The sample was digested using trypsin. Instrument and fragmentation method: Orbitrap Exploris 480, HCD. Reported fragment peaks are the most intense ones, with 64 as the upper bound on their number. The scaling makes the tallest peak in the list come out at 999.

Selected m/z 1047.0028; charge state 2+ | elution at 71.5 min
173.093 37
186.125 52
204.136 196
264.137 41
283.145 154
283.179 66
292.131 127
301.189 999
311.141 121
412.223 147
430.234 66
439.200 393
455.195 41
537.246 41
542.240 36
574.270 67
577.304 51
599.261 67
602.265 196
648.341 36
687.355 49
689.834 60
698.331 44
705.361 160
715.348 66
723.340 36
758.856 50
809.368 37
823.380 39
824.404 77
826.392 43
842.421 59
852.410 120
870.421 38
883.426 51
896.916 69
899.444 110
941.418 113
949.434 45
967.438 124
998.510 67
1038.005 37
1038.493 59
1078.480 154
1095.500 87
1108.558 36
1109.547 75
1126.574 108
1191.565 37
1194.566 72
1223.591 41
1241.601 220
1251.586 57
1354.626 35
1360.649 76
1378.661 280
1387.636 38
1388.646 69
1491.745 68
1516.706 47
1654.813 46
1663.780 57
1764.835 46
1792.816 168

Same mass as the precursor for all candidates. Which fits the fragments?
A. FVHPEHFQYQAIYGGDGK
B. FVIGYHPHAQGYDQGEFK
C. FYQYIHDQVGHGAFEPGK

FYQYIHDQVGHGAFEPGK, labeled C.

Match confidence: 99%
Assigned peaks: 301.189 is y3, 439.200 is b3, 1378.661 is y13, 1241.601 is y12, 204.136 is y2, 602.265 is b4, 1792.816 is b15, 705.361 is y7, 1078.480 is b8-NH3, 283.145 is a2, 412.223 is y4-H2O, 292.131 is int YQ, 967.438 is b7, 311.141 is b2, 852.410 is b6, 899.444 is y9, 1126.574 is y11, 1095.500 is b8, 824.404 is y8-H2O, 1360.649 is y13-H2O, 1109.547 is y11-NH3, 1194.566 is b9, 896.916 is b15++, 1388.646 is b11, 1491.745 is y14, 574.270 is a4, 998.510 is y10, 715.348 is b5, 283.179 is y3-H2O, 430.234 is y4, 689.834 is y13++, 1038.493 is precursor-NH3++, 842.421 is y8, 1663.780 is b14, 1251.586 is b10, 186.125 is y2-H2O, 577.304 is y5, 883.426 is y16-NH3++, 758.856 is b13++, 687.355 is y7-H2O, 1516.706 is b13, 1764.835 is a15, 1654.813 is y15, 949.434 is b7-H2O, 698.331 is b5-NH3, 1223.591 is y12-H2O, 455.195 is int YQY, 264.137 is int YQ-CO, 823.380 is b14-H2O++, 1038.005 is precursor-H2O++, 723.340 is b12++, 648.341 is y6, 1108.558 is y11-H2O